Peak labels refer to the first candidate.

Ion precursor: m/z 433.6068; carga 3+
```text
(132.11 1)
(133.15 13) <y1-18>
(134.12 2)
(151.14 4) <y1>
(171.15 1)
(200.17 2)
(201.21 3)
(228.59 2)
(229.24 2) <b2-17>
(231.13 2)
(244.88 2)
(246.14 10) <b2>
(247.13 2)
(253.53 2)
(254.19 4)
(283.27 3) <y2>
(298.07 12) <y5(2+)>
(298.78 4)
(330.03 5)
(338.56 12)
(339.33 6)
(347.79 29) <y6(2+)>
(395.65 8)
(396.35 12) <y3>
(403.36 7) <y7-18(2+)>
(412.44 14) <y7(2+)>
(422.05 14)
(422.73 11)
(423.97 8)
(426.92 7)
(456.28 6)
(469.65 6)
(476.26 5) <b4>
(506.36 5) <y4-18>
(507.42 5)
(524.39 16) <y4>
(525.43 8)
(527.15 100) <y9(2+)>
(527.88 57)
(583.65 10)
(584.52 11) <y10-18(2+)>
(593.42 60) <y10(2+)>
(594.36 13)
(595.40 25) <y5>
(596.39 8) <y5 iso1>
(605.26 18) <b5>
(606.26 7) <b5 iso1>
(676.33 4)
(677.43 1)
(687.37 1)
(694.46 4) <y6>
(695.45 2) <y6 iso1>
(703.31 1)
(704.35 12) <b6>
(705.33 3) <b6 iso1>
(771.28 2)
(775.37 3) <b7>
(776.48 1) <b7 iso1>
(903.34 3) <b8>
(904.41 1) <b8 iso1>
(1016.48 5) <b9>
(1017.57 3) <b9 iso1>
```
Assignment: LK(+4)DDEVAQLK(+4)K(+4)
Confidence: 0.99
Other candidates: none in contention
Molecular formula: C56H87[2H]12N15O19; Precursor mass error: -0.7 ppm; Intensity explained: 65%; Backbone bonds with an ion: 9 of 10; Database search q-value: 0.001; Source protein: L-lactate dehydrogenase B chain (LDHB, P07195); Organism: Homo sapiens

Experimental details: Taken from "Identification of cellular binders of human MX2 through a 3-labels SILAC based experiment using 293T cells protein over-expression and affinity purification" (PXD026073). Sample source (organism): Homo sapiens. The study searches for cellular proteins that bind the interferon-induced antiviral protein MX2 in human 293T cells. Tagged MX2, MX1, the MX2 R11-13A mutant, GFP or GFP fused to the MX2 amino-terminal domain, or empty vector were over-expressed in cells labelled by 3-plex SILAC, affinity purified, pooled and compared by binding protein ratios. Sample details: strain: 293T; material: cell lysate; extract: streptavidin affinity purification. The enzyme used for digestion was trypsin. MS used: LTQ Orbitrap Velos. Fragments were measured at unit resolution, so match them within 0.5 m/z.